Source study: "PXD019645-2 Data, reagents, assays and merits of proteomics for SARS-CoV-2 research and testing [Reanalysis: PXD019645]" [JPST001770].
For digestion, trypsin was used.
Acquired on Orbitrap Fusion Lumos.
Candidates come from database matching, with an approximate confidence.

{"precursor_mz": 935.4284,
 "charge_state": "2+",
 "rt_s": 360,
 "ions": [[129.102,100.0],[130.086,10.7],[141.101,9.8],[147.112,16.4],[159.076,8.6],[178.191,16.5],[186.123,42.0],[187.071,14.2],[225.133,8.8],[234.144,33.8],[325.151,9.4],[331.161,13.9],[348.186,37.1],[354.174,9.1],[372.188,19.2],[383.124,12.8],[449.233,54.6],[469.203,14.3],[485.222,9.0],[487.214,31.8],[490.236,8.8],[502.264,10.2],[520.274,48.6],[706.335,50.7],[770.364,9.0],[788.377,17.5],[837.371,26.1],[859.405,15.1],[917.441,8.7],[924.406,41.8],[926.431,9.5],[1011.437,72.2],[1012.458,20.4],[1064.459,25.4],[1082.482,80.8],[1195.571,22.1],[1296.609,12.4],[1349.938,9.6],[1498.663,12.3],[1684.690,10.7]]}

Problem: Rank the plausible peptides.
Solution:
- GKGEDSTLASSMGEATNSK | secure

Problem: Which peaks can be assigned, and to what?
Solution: {"y1-H2O": 129.102, "y1-NH3": 130.086, "y1": 147.112, "int AS": 159.076, "b2": 186.123, "int GE": 187.071, "b3-H2O": 225.133, "y2": 234.144, "y3-NH3": 331.161, "y3": 348.186, "b4-H2O": 354.174, "b4": 372.188, "y4": 449.233, "b5-H2O": 469.203, "b5": 487.214, "y5-H2O": 502.264, "y5": 520.274, "y7": 706.335, "b8-H2O": 770.364, "b8": 788.377, "y8": 837.371, "b9": 859.405, "y9": 924.406, "precursor-H2O 2+": 926.431, "y10": 1011.437, "y11-H2O": 1064.459, "y11": 1082.482, "y12": 1195.571, "y13": 1296.609, "y15": 1498.663}

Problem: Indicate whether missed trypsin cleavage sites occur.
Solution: 1 (after K2).

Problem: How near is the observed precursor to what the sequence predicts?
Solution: The calculated value is m/z 935.4284, and the resulting error is 0.0 ppm.

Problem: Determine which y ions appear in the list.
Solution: y1, y2, y3, y4, y5, y7, y8, y9, y10, y11, y12, y13 and y15.

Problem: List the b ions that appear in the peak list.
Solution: b2, b4, b5, b8 and b9.